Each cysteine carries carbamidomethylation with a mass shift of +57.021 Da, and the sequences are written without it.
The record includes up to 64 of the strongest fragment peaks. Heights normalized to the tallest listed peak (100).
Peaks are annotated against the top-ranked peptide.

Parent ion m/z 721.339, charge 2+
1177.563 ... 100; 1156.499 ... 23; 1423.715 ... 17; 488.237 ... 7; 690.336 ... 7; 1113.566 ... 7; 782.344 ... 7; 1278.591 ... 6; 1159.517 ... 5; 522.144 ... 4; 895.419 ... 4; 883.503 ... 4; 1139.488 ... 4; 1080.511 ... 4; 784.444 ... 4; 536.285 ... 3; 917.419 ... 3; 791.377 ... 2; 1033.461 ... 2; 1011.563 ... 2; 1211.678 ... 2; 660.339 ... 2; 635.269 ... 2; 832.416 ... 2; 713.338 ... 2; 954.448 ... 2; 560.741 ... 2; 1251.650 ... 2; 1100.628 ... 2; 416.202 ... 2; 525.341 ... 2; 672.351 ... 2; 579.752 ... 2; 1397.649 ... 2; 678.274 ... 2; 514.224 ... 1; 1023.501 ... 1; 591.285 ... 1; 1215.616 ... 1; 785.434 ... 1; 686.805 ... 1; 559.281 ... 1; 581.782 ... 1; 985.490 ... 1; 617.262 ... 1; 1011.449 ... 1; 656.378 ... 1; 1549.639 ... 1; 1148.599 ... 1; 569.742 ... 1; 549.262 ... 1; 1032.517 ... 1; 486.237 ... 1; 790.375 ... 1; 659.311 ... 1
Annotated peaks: y4 (488.237), y5-H2O (617.262), y5 (635.269), b6 (660.339), internal-PGQLFM(ox) (690.336), y6 (782.344), b7-NH3 (790.375), y7 (895.419), b8 (954.448), y8 (1023.501), y9 (1080.511), y10-CH4SO (1113.566), y10 (1177.563), y11 (1278.591)
Best hit: YTPGQLFM(ox)PEDK
Probability correct: 0.99
Mods: oxidation on M8; Molecular formula: C65H96N14O21S; Monoisotopic mass: 1440.6595 Da; Cleavages seen: 8 of 11; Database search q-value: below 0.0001

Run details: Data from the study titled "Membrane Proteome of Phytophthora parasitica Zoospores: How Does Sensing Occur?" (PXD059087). Biological source: Phytophthora nicotianae. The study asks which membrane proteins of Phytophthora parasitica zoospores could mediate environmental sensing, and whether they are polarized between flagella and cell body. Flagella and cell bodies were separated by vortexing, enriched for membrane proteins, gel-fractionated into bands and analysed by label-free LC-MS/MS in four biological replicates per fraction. Sample details: material: zoospore flagella membrane fraction; time: zoospore stage; medium: V8 liquid medium, then 2% water agar for 7 days, zoospores released in water; extract: membrane-enriched (Mem-PER), SDS-PAGE gel band in-gel tryptic digest. Proteins were subjected to digestion with trypsin. MS/MS acquired on timsTOF Pro.